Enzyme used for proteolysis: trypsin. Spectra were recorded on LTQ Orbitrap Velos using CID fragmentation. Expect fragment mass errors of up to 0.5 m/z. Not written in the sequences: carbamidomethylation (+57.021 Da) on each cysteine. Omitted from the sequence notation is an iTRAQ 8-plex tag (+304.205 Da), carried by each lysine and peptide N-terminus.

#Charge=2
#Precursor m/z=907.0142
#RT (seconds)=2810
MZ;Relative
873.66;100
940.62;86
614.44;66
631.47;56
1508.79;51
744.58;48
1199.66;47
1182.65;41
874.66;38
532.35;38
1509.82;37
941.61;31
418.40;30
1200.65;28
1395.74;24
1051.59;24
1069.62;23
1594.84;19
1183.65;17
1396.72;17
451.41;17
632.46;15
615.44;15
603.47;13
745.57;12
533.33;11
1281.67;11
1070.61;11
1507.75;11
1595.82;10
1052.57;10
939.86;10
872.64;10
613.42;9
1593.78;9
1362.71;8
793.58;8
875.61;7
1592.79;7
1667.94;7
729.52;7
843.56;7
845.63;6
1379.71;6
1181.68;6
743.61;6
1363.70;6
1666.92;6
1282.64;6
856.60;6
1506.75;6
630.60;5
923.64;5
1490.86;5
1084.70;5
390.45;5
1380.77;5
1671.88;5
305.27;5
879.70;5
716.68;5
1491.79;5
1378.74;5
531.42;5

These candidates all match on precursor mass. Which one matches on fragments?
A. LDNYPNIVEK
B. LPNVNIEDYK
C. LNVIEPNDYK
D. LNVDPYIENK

Option C: LNVIEPNDYK. For the b and y ions, the match counts are 5 for A, 8 for B, 17 for C and 9 for D.

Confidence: 99%
Peak annotations: {"390.45": "a1", "418.40": "b1", "451.41": "y1", "532.35": "b2", "533.33": "b2 13C", "603.47": "a3", "613.42": "b3-H2O", "614.44": "y2", "615.44": "y2 13C", "631.47": "b3", "632.46": "b3 13C", "716.68": "a4", "729.52": "y3", "744.58": "b4", "745.57": "b4 13C", "843.56": "y4", "845.63": "a5", "856.60": "b5-NH3", "873.66": "b5", "874.66": "b5 13C", "923.64": "y5-NH3", "940.62": "y5", "941.61": "y5 13C", "1051.59": "y6-H2O", "1069.62": "y6", "1070.61": "y6 13C", "1084.70": "b7", "1181.68": "b8-H2O", "1182.65": "y7", "1183.65": "y7 13C", "1199.66": "b8", "1200.65": "b8 13C", "1281.67": "y8", "1282.64": "y8 13C", "1362.71": "b9", "1363.70": "b9 13C", "1378.74": "y9-NH3", "1395.74": "y9", "1396.72": "y9 13C"}